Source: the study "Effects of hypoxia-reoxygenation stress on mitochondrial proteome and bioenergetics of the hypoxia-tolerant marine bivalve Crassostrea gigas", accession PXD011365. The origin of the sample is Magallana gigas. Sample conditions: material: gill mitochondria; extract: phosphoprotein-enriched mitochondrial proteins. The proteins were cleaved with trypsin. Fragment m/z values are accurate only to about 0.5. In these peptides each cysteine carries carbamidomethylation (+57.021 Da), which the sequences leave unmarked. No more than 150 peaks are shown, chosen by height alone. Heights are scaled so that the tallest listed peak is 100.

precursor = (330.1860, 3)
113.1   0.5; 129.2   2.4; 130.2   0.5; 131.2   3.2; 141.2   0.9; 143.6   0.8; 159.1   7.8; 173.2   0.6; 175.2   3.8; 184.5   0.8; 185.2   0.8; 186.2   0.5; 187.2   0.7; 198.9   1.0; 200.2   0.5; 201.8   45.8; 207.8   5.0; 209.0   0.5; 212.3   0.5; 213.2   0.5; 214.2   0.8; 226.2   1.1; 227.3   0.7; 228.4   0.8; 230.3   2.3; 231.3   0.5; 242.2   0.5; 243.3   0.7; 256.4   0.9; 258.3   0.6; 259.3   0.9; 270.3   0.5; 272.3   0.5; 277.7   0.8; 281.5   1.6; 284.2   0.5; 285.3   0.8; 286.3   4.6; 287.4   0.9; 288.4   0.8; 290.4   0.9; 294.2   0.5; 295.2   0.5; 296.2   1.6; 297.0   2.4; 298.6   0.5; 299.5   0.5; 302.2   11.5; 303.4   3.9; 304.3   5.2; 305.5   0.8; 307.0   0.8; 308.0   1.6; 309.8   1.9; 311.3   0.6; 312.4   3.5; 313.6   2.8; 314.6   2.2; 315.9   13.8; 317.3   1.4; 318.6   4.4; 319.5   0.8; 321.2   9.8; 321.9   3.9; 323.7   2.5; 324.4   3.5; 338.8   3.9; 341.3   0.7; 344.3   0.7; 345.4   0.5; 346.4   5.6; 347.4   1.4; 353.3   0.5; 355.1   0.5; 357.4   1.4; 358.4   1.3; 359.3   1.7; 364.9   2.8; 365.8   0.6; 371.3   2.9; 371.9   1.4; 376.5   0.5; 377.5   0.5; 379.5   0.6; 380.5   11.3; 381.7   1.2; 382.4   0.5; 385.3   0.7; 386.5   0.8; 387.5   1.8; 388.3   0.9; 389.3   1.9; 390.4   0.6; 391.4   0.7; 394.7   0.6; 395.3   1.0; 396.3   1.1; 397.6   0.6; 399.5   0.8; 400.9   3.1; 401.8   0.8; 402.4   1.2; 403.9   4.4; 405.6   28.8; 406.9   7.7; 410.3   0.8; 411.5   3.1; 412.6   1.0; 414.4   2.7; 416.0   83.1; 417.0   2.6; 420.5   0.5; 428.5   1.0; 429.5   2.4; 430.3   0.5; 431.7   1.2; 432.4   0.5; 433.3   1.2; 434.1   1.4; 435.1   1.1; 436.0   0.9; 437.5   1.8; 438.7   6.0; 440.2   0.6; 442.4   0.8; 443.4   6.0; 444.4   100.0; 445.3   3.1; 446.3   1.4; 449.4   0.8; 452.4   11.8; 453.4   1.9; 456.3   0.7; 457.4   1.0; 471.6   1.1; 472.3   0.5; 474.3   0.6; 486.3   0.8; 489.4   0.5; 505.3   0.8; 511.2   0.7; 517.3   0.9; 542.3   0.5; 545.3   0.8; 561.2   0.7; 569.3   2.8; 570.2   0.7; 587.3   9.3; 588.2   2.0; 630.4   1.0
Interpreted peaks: y1+ 175.2; y3++ 201.8; y5++ 315.9; y6++ 380.5; y7++ 416.0; y8++ 444.4; b2+ 159.1; b3+ 230.3; b6+ 587.3; a2+ 131.2; b6+ isotope 588.2
Top candidate: TGAELDVKR, high, 99%
Mods: none
Molecular formula: C41H73N13O15
Monoisotopic mass: 987.5349 Da
Cleavages seen: 6 of 8
Measured neutral mass: 987.536 Da